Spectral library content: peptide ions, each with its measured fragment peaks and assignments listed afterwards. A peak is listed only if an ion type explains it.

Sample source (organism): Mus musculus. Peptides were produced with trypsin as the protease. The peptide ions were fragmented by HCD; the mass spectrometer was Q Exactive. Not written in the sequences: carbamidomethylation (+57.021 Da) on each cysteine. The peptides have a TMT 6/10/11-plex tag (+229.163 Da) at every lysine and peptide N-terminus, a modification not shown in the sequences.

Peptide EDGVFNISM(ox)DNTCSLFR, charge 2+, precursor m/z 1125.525
112.087|36 immonium R-NH3
120.081|460 immonium F
158.093|47 y1-NH3
175.119|351 y1
230.170|874 intact tag
262.119|38 int(FN)
322.187|46 y2
331.218|236 a1
359.213|362 b1
474.240|999 b2
522.305|46 y4
531.262|472 b3
602.335|413 a4
630.329|445 b4
682.329|40 y5
749.404|59 a5
777.400|138 b5
880.399|99 y7-NH3
891.442|378 b6
897.422|311 y7
1004.523|123 b7
1091.550|43 b8
1093.527|89 precursor-CH4SO(2+)
1094.023|189 precursor-CH4SO(2+)+i
Confidence: confident, 99%